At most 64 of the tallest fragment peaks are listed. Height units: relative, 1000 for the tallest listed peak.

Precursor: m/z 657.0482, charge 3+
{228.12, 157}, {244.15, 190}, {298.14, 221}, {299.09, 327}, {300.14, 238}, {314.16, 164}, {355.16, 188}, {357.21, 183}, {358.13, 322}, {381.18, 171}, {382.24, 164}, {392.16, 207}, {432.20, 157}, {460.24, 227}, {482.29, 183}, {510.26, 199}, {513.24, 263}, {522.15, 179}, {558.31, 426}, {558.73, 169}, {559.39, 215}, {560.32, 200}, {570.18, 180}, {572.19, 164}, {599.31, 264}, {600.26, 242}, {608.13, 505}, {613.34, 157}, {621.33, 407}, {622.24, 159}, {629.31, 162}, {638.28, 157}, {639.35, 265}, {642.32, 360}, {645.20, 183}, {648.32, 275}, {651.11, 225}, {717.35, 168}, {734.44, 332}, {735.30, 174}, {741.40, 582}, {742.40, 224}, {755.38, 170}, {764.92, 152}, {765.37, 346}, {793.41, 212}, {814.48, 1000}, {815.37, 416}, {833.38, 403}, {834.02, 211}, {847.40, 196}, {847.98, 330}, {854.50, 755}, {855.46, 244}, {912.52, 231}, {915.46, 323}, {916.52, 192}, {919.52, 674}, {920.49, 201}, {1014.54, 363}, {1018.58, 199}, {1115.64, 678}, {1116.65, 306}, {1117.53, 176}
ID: VGVKEEVLPVGKLTQTSGK
Est. probability: 0.99
Runners-up: none
Modifications: none | Monoisotopic mass: 1968.1255 Da | Precursor mass error: -1.4 ppm | Intensity explained: 43% | Protein's organism: Homo sapiens | Precursor neutral mass: 1968.123 Da | Order not shown by the fragments: V1-K4, G11-K12, T14-Q15, T16-G18
Interpreted peaks:
  854.50 b8+
  1115.64 y11+
  919.52 y9+
  741.40 b7+
  558.31 y11++
  621.33 y6+
  642.32 b6+
  734.44 y7+
  1116.65 y11+ M+1
  513.24 b5+
  855.46 b8+ M+1
  912.52 b18++
  460.24 y9++
  651.11 precursor-H2O+++
  742.40 b7+ M+1
  793.41 y15++
  392.16 y4+
  920.49 y9+ M+1
  510.26 y10++
  1018.58 y10+
  735.30 y7+ M+1
  717.35 y7-NH3+
  622.24 y6+ M+1
  228.12 a3+

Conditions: Sample: Homo sapiens. Recorded for this sample: strain: HEK293A; material: cells; genotype: co-transfected NTD-RRP1B and CTD-PP1g split TurboID; treatment: biotin labeling; time: 4 h biotin labeling; extract: streptavidin affinity purification, on-bead digestion. Proteins were subjected to digestion with trypsin. The measurements used LTQ Orbitrap as the mass spectrometer and HCD for fragmentation. Expect fragment mass errors of up to 0.5 m/z.